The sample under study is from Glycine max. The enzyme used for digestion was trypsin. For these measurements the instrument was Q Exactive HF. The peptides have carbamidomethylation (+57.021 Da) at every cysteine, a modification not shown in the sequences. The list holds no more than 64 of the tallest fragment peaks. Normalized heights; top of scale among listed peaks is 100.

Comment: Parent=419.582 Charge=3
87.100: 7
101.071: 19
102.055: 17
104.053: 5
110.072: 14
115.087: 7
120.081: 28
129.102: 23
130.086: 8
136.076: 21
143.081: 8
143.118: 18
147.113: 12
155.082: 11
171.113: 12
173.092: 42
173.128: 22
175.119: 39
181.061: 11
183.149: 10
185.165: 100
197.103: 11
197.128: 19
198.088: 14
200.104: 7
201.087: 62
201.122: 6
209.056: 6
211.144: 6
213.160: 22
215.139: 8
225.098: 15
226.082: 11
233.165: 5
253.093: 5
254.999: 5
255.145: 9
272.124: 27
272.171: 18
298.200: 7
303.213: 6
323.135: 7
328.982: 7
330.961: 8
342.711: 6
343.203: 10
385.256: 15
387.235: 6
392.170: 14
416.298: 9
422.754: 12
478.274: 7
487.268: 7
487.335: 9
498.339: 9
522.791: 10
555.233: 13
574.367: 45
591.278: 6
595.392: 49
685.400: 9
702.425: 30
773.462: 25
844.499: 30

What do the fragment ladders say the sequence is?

A neutral mass of 1255.724 Da follows from the precursor at m/z 419.582 with charge 3+.

y series from the C-terminal end, starting value H2O + H+ (19.018):
y1 175.119: +156.101 = R
y2 303.213: +128.094 = K
y3 416.298: +113.085 = L/I
y4 487.335: +71.037 = A
y5 574.367: +87.032 = S
y6 702.425: +128.058 = Q
y7 773.462: +71.037 = A
y8 844.499: +71.037 = A
MH+ - last y ion: 412.23 = unidentified residues

Partial sequence: <gap 412.23>AAQSALKR. Each L may be isoleucine.

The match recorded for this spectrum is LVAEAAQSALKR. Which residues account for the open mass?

412.23: LVAE, 412.232 by calculation
The peptide's calculated mass is 1255.725 Da.

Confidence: 99%
Peak assignments:
185.165 → a2+
574.367 → y5+
175.119 → y1+
702.425 → y6+
844.499 → y8+
272.124 → internal AEA
773.462 → y7+
213.160 → b2+
101.071 → imm Q
102.055 → imm E
422.754 → y8++
343.203 → y6-NH3++
522.791 → y10++
685.400 → y6-NH3+
416.298 → y3+
487.335 → y4+
478.274 → y9-H2O++
342.711 → y6-H2O++
387.235 → y7++
303.213 → y2+